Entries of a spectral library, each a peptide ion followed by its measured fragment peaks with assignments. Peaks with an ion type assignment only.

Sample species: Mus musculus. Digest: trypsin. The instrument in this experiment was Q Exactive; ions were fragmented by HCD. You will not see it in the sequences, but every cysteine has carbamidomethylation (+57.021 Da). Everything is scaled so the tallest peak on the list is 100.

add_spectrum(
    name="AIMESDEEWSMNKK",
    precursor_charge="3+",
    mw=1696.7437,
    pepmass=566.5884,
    ms2=[(129.102, 20, "y1-H2O"), (130.086, 6, "y1-NH3"), (147.113, 10, "y1"), (157.133, 100, "a2"), (159.091, 8, "immonium W"), (185.128, 27, "b2"), (233.095, 26, "ME-CO internal"), (245.077, 7, "DE internal"), (261.090, 21, "ME internal"), (389.250, 9, "y3"), (520.291, 7, "y4"), (607.324, 19, "y5"), (627.276, 22, "y10²⁺"), (682.793, 10, "y11-H2O²⁺"), (691.798, 17, "y11²⁺"), (757.318, 26, "y12²⁺"), (793.404, 21, "y6"), (922.445, 10, "y7"), (1051.488, 9, "y8"), (1166.510, 6, "y9"), (1253.545, 25, "y10")]
)
Probability: 0.99

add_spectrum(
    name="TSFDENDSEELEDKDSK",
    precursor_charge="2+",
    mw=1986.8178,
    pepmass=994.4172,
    ms2=[(147.113, 16, "y1"), (161.092, 27, "a2"), (189.087, 48, "b2"), (234.145, 100, "y2"), (245.076, 16, "DE internal"), (263.103, 23, "FD internal"), (318.145, 33, "b3-H2O"), (349.172, 51, "y3"), (350.135, 21, "SFD internal"), (392.146, 17, "FDE internal"), (451.182, 38, "b4"), (477.267, 68, "y4"), (562.213, 17, "b5-H2O"), (580.225, 15, "b5"), (592.295, 67, "y5"), (703.331, 14, "y6-H2O"), (721.337, 59, "y6"), (769.328, 25, "y13²⁺"), (809.298, 21, "b7"), (826.843, 39, "y14²⁺"), (834.423, 54, "y7"), (891.870, 17, "y15-NH3²⁺"), (900.378, 60, "y15²⁺"), (943.893, 22, "y16²⁺"), (945.459, 14, "y8-H2O"), (963.463, 46, "y8"), (985.414, 40, "precursor-H2O²⁺"), (985.910, 61, "precursor-NH3²⁺"), (1092.504, 26, "y9"), (1179.539, 84, "y10"), (1294.563, 61, "y11"), (1390.586, 14, "y12-H2O"), (1408.613, 77, "y12"), (1537.647, 35, "y13"), (1652.677, 39, "y14"), (1754.682, 35, "b15")]
)
Probability: 0.99